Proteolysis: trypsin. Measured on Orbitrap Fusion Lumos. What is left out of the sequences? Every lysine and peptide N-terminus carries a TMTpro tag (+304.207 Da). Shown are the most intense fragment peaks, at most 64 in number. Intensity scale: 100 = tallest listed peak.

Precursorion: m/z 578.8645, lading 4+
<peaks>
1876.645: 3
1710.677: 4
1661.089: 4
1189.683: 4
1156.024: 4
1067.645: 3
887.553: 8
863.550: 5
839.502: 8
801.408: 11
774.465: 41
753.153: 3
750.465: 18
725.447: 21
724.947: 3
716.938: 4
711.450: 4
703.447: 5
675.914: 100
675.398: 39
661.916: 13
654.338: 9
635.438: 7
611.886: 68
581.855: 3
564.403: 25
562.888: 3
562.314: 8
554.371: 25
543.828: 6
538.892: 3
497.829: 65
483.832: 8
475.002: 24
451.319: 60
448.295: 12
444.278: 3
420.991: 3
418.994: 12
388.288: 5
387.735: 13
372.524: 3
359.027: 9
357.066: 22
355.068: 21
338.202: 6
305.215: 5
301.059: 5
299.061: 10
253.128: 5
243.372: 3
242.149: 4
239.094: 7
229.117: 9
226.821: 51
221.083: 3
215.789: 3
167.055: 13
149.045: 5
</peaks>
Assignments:
451.319: y1
564.403: y2
635.438: y3
750.465: y4
863.550: y5
448.295: b3^2+
497.829: b4^2+
554.371: b5^2+
611.886: b6^2+
675.914: b7^2+
725.447: b8^2+
839.502: b10^2+
716.938: b8-NH3^2+
229.117: LD internal
305.215: tag ion
Top candidate: KTGVLDQVLDALK - 99%
Theoretical neutral mass: 2311.4297 Da | Mass error: -0.3 ppm | Matched intensity: 51% | Backbone bonds with an ion: 10 of 12 | Order taken from the database: K1-G3